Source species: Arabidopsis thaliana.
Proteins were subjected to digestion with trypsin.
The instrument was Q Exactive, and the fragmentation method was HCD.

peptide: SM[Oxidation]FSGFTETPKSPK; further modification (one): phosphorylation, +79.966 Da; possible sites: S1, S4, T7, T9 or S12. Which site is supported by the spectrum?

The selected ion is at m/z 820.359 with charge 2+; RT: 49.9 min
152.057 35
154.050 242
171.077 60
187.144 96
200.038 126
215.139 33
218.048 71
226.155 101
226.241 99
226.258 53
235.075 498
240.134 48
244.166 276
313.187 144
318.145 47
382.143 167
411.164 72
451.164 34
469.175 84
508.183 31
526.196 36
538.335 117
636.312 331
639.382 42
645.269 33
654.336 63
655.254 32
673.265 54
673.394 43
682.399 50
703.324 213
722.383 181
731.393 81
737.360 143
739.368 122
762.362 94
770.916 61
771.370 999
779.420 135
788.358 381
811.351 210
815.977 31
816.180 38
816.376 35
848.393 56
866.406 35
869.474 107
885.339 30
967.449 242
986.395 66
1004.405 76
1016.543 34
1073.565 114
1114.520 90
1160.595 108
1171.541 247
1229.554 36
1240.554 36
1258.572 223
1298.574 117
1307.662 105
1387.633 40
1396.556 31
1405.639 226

When tested against y3 at 411.164, y5 at 636.312 and b9 at 1004.405, the placement at S12 holds and the placement at T9 does not. S12, not T7, is consistent with y5 at 636.312, y6 at 737.360 and b9 at 1004.405. What is seen for y5 at 636.312, y8 at 967.449 and y10 at 1171.541 fits S12 and does not fit S4. It sits on S12: SM[Oxidation]FSGFTETPKS[Phospho]PK.

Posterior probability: 0.99
Ion assignments: 771.370 -> parent-H3PO4²⁺, 235.075 -> b2, 788.358 -> parent-CH4SO²⁺, 636.312 -> y5, 244.166 -> y2, 1171.541 -> y10, 967.449 -> y8, 1405.639 -> y12, 1258.572 -> y11, 703.324 -> y12²⁺, 811.351 -> parent-H2O²⁺, 382.143 -> b3, 313.187 -> y3-H3PO4, 737.360 -> y6, 1298.574 -> b12-H3PO4, 538.335 -> y5-H3PO4, 1073.565 -> y10-H3PO4, 1160.595 -> y11-H3PO4, 869.474 -> y8-H3PO4, 1307.662 -> y12-H3PO4, 226.155 -> y2-H2O, 1114.520 -> y9, 469.175 -> b4, 1004.405 -> b9, 411.164 -> y3, 986.395 -> b9-H2O, 654.336 -> y12-H3PO4²⁺, 171.077 -> b2-CH4SO, 848.393 -> y7-H2O, 673.265 -> b6, 318.145 -> b3-CH4SO, 639.382 -> y6-H3PO4, 1387.633 -> y12-H2O, 1240.554 -> y11-H2O, 1229.554 -> b11, 526.196 -> b5, 866.406 -> y7, 451.164 -> b4-H2O, 1016.543 -> y9-H3PO4, 645.269 -> a6, 655.254 -> b6-H2O, 508.183 -> b5-H2O, 1396.556 -> b12, 885.339 -> b8-H2O